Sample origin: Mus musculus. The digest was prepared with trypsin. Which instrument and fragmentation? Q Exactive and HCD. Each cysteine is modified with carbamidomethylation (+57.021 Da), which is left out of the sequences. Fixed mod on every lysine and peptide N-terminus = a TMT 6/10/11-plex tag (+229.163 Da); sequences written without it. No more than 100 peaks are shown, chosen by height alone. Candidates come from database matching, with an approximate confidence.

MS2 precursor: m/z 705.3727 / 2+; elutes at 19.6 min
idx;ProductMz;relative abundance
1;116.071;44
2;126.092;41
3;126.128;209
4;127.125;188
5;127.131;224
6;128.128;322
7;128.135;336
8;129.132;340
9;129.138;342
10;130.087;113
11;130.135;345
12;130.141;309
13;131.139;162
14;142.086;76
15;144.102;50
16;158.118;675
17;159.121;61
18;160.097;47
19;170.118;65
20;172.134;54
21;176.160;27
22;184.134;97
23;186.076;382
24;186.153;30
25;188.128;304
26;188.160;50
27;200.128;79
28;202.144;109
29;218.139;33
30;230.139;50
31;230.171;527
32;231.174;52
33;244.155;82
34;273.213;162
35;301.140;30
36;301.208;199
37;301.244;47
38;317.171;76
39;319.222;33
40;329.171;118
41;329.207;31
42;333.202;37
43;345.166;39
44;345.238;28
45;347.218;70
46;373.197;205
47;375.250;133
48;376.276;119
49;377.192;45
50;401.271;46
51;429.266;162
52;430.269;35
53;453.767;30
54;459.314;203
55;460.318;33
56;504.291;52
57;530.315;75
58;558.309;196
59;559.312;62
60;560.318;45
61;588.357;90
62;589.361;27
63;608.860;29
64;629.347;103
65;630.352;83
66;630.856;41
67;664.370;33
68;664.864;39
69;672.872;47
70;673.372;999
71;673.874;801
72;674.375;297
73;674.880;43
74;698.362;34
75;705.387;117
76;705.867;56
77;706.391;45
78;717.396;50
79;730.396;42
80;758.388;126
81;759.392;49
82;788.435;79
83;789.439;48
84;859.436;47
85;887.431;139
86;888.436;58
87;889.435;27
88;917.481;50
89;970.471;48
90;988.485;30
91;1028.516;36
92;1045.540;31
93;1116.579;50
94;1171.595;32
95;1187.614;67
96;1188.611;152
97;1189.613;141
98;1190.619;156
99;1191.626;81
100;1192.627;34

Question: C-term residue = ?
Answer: Lysine, written K.

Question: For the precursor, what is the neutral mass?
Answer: The calculation (m/z − 1.00728) × 2 returns 1408.731 Da.

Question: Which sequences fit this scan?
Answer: AQEAEEM(+15.99)K, secure

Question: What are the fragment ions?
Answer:
376.276: y1 +K
301.208: b1 +A
429.266: b2 +Q
558.309: b3 +E
629.347: b4 +A
758.388: b5 +E
887.431: b6 +E
459.314: y2-CH4SO
588.357: y3-CH4SO
717.396: y4-CH4SO
788.435: y5-CH4SO
917.481: y6-CH4SO
1045.540: y7-CH4SO
970.471: b7-CH4SO
273.213: a1
401.271: a2
530.315: a3
730.396: a5
859.436: a6
673.372: p-CH4SO^2
230.171: tag ion
126.128: reporter
127.125: reporter
127.131: reporter
128.128: reporter
128.135: reporter
129.132: reporter
129.138: reporter
130.135: reporter
130.141: reporter
131.139: reporter
231.174: tag ion iso1
430.269: b2 iso1
460.318: y2-CH4SO iso1
559.312: b3 iso1
560.318: b3 iso2
589.361: y3-CH4SO iso1
630.352: b4 iso1
673.874: p-CH4SO^2 iso1
674.375: p-CH4SO^2 iso2
674.880: p-CH4SO^2 iso3
759.392: b5 iso1
789.439: y5-CH4SO iso1
888.436: b6 iso1
889.435: b6 iso2

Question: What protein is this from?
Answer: Torsin-1A-interacting protein 1 (Tor1aip1, Q921T2), residues 116 to 123.

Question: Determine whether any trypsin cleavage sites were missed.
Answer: Missed cleavages: none.